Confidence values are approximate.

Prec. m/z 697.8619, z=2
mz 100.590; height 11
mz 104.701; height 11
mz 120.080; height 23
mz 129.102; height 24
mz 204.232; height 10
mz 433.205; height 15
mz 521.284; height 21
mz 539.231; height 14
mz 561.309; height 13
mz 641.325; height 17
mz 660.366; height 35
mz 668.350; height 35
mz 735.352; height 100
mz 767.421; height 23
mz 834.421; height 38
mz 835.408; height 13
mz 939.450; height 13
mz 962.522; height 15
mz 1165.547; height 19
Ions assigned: 539.231 y4; 735.352 y6 +PV; 834.421 y7 +V; 962.522 y8 +K; 641.325 y11 2+ +GFD; 433.205 b4; 561.309 b5 +K; 660.366 b6 +V; 129.102 y1-H2O; 120.080 imm F
Putative peptide: LGFDKVPVC[Propionamide]M[Oxidation]AK
Estimated confidence: toss-up, 40%
Not ruled out: other (toss-up, 60%)
Neutral mass: 1393.709 Da

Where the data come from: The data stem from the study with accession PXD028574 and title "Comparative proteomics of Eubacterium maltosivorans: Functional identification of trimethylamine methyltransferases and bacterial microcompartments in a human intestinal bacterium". The sample comes from Eubacterium maltosivorans. Cell pellets were sonicated, reduced (DTT), denatured (urea), alkylated (acrylamide), cleaned up by PAC on speedbeads, trypsin-digested overnight; peptides analysed by nanoLC-MS/MS on an Orbitrap Exploris 480. Conditions of this sample: material: cells; medium: basal medium with 2.5 g/L peptone and 2.5 g/L yeast extract; time: late exponential phase. Digestion was done with trypsin. Fragmentation by HCD; spectra measured on Orbitrap Exploris 480.